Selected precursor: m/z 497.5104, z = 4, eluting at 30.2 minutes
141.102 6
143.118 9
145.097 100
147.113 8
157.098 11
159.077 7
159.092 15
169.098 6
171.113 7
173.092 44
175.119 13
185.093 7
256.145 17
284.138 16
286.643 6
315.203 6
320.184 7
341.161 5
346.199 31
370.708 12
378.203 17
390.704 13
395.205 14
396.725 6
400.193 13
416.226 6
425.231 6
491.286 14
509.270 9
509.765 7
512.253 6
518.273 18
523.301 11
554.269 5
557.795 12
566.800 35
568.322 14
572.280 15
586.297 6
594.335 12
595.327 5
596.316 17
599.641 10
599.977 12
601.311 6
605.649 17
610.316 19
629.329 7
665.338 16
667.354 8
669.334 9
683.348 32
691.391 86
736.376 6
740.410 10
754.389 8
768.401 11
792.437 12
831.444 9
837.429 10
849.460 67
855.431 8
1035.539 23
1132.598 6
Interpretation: TAAGRDPVSPWGTPAKGYR
Confidence: firm, 99%
Lower-ranked matches: none close
Mods: none
Error: +2.7 ppm
Share of listed intensity explained: 78%
Residues the ladder does not order: A3-D6, G17-Y18
Ions assigned:
145.097 a2
691.391 y6
849.460 y8
173.092 b2
566.800 y10^2+
346.199 y6^2+
1035.539 y9
610.316 y11^2+
518.273 y9^2+
378.203 y10^3+
256.145 int. PW-28
605.649 y17^3+
284.138 int. PW
572.280 b6
159.092 imm(W)
395.205 y3
175.119 y1
400.193 int. AGRD
557.795 y10-18^2+
594.335 y5
792.437 y7
523.301 y4
157.098 int. SP-28
768.401 b8
837.429 b9-18
740.410 a8
831.444 y8-18
669.334 b7
509.270 y9-18^2+
855.431 b9
629.329 y18^3+
185.093 int. SP
159.077 int. GT
509.765 y9-17^2+
396.725 y7^2+
286.643 b6^2+
416.226 y8-18^2+
1132.598 y10
601.311 y11-18^2+
141.102 int. PA-28
169.098 int. PA
425.231 y8^2+
554.269 b6-18
341.161 int. PWG

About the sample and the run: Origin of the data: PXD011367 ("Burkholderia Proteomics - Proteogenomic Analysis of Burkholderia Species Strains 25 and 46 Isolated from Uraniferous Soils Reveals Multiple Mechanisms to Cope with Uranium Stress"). organism=Burkholderia sp. H5.7(2011). Experimental condition: strain: SRS-46; genome: SAMN08567954; material: cells; treatment: uranyl nitrate; dose: 1000 µM uranium; time: 1 day; medium: 4 M medium with 0.04% yeast extract. Proteins were proteolysed with trypsin. Instrument: Q Exactive.